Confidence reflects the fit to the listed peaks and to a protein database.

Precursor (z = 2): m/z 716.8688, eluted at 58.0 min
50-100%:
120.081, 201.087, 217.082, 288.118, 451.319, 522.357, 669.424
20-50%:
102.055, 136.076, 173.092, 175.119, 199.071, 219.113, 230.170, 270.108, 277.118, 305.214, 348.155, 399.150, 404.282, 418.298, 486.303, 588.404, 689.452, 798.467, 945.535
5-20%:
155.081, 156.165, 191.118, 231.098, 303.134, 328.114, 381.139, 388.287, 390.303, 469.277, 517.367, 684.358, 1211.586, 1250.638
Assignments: 451.319 -> y1, 522.357 -> y2, 669.424 -> y3, 288.118 -> b3, 120.081 -> F immonium, 201.087 -> b2, 217.082 -> int(ES), 798.467 -> y4, 270.108 -> b3-18, 305.214 -> tag ion, 173.092 -> a2, 399.150 -> b4-18, 945.535 -> y5, 219.113 -> int(AF), 277.118 -> int(FE), 102.055 -> E immonium, 199.071 -> int(ES-18), 348.155 -> int(EAF), 191.118 -> int(AF-28)
Shortlist:
* AESEAFEFAK[TMTpro], confident, 99%
Calculated monoisotopic mass: 1431.7207 Da; Precursor mass error: +1.7 ppm; Intensity explained: 65%; Bond coverage: 7 of 9; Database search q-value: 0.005; Measured neutral mass: 1431.723 Da; Order taken from the database: A1-E2, E4-A5

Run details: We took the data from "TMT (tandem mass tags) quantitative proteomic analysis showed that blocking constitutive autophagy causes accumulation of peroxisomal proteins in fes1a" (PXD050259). The origin of the sample is Arabidopsis thaliana. Recorded for this sample: material: seedlings; medium: MS solid medium. Enzyme: trypsin. Peptides were fragmented with HCD and the spectra were recorded on Q Exactive HF.